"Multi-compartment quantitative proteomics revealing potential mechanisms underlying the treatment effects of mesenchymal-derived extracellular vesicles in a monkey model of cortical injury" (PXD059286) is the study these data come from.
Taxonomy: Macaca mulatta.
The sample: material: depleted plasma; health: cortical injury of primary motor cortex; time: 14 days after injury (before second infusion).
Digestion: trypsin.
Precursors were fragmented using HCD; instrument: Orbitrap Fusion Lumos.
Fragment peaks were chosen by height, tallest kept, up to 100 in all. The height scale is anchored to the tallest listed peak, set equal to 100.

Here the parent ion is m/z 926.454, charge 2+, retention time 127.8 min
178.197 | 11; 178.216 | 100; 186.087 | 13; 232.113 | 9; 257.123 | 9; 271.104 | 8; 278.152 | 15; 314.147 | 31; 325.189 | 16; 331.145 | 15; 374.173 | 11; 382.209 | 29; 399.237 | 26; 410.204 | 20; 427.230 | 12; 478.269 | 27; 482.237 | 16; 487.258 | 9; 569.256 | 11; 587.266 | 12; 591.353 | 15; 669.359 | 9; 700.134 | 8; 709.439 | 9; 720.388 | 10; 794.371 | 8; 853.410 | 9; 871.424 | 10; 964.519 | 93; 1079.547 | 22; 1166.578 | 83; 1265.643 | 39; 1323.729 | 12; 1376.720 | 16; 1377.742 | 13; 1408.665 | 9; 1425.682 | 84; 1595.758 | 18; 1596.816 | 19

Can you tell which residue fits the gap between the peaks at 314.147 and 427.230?
Between the peaks lies a gap of 113.083, matching leucine or isoleucine (L/I), for which the residue mass is 113.084.

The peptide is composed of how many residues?
Its length is 17 residues.

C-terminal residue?
Lysine, written K.

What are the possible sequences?
AGQGLC(cam)VSDPFELTVMK
Confidence in the match: 99%

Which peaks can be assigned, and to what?
* 278.152 = y2 +MK
* 478.269 = y4 +TV
* 591.353 = y5 +L
* 720.388 = y6 +E
* 964.519 = y8 +PF
* 1079.547 = y9 +D
* 1166.578 = y10 +S
* 1265.643 = y11 +V
* 1425.682 = y12 +C(cam)
* 1595.758 = y14 +GL
* 257.123 = b3 +AGQ
* 314.147 = b4 +G
* 427.230 = b5 +L
* 587.266 = b6 +C(cam)
* 1408.665 = y12-NH3
* 853.410 = y15-H2O++
* 410.204 = b5-NH3
* 569.256 = b6-H2O
* 399.237 = a5
* 186.087 = int(GQ)
* 331.145 = int(GLC(cam))
* 374.173 = int(PFE)
* 487.258 = int(PFEL)

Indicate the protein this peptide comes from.
Complement C3 (LOC714514, A0A5F7ZKP5), residues 904 to 920 (other genes whose proteins hold it: 1).

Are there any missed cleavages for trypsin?
None present.

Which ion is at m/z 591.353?
The ion at m/z 591.353 is y5, corresponding to the last 5 residues (LTVMK), charge 1+.